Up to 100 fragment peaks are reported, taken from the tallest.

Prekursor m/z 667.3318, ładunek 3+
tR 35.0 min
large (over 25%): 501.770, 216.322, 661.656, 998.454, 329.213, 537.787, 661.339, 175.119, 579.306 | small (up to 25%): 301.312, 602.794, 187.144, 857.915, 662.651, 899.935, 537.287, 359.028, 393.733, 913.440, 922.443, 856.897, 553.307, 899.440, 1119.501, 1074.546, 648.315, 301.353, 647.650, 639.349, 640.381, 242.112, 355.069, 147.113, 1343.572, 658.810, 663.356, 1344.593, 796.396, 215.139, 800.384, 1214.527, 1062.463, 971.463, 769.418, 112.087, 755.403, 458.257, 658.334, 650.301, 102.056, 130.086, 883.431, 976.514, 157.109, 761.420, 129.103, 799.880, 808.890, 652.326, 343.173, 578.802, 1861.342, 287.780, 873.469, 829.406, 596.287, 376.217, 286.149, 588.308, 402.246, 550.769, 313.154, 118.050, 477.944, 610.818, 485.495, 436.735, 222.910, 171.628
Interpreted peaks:
- y1+, 175.119
- y3+, 402.246
- y5++, 329.213
- y6++, 393.733
- y7++, 458.257
- y8++, 501.770
- y10++, 602.794
- y15++, 829.406
- y16++, 857.915
- y17++, 922.443
- b2+, 286.149
- b3+, 343.173
- b5+, 553.307
- b8+, 796.396
- b9+, 883.431
- b10+, 998.454
- b12+, 1214.527
- b13+, 1343.572
- b15++, 799.880
- b16++, 856.897
- b17++, 913.440
- y1-H2O+, 157.109
- y5-NH3+, 640.381
- y9-NH3++, 550.769
- y11-NH3++, 658.810
- precursor-NH3+++, 661.656
- Imm-E, 102.056
- Imm-R-NH3, 112.087
- b15++ iso1, 800.384
Possible sequences:
#1 REGPIGGESDSEEVRNIR	99%
Mods: none | Calculated mass: 1998.9719 Da | Error: +0.8 ppm | Share of listed intensity explained: 48% | Source protein: Microtubule cross-linking factor 3 (Mtcl3, Q6NZL0) | Position in protein: 771-788 | Organism: Mus musculus | Precursor neutral mass: 1998.974 Da

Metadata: Sample from Mus musculus. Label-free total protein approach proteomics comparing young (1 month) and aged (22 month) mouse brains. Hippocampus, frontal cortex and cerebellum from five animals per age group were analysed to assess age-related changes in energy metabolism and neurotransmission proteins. Sample details: strain: C57BL/10J; extract: SDS lysate, MED FASP LysC and trypsin digest. The digestion used trypsin. Fragmentation was carried out by HCD, with Q Exactive HF as the instrument.